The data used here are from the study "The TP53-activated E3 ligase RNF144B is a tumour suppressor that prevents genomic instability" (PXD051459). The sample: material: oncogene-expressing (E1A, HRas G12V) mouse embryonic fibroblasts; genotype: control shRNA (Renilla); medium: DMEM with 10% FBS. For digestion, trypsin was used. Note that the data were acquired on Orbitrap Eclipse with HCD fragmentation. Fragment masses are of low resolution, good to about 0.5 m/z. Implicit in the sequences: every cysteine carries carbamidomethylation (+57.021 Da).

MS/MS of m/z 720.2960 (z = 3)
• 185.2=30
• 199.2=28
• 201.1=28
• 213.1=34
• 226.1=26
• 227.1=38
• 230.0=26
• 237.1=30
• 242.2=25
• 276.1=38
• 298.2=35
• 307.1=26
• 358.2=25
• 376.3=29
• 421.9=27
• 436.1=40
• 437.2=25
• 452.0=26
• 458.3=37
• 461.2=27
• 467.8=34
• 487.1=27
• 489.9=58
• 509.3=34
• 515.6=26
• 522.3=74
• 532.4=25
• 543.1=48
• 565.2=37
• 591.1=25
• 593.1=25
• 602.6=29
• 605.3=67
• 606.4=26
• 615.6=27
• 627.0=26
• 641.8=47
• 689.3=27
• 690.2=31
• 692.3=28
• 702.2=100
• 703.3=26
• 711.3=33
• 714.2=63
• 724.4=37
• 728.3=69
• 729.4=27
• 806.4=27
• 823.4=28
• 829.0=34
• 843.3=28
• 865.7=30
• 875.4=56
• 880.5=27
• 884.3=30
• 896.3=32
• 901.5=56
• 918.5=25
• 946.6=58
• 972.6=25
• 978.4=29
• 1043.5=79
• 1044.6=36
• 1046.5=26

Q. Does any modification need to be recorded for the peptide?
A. No, nothing to report.

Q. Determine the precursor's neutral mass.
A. 2157.866 Da, calculated as (m/z − 1.00728) × 3.

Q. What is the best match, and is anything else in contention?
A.
- DCLTAYYNDPAFYEECK (99%)

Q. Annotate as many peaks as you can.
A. b2 at 276.1 | y2 at 307.1 | y3 at 436.1 | y8++ at 522.3 | y4 at 565.2 | b6 at 724.4 | y5 at 728.3 | y5 M+1 at 729.4 | y6 at 875.4 | y7 at 946.6 | y8 at 1043.5 | y8 M+1 at 1044.6

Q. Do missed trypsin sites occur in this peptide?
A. Missed cleavages: none.